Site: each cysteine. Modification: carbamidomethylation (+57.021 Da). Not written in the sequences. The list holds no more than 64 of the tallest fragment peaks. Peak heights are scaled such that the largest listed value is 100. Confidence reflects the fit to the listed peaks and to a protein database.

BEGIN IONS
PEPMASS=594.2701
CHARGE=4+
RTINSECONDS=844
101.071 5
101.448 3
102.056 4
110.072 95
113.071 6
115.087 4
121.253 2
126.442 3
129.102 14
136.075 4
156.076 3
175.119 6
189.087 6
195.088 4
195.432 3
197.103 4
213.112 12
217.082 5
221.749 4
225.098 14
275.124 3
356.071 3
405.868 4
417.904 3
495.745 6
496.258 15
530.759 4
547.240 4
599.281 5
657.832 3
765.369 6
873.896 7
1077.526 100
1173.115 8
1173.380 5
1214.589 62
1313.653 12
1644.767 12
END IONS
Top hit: TSHSESTDSEVHSGGSHRPHSR, strong, 90%
Modifications: none
Elemental formula: C93H144N36O38
Intensity explained: 77%
Cleavages seen: 9 of 21
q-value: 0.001
Source protein: Filaggrin-2 (FLG2, Q5D862)
Location: 1574-1595
Measured neutral mass: 2373.051 Da
Matched peaks:
m/z 175.119: y1
m/z 496.258: y4
m/z 495.745: y9^2
m/z 1077.526: y10
m/z 1214.589: y11
m/z 1313.653: y12
m/z 765.369: y14^2
m/z 1644.767: y15
m/z 189.087: b2
m/z 530.759: y10-NH3^2
m/z 599.281: y11-NH3^2
m/z 197.103: SH-CO internal
m/z 217.082: SE internal
m/z 225.098: SH internal
m/z 102.056: immonium E
m/z 110.072: immonium H

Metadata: Proteolytic enzyme: trypsin. The peptides were measured on Q Exactive HF.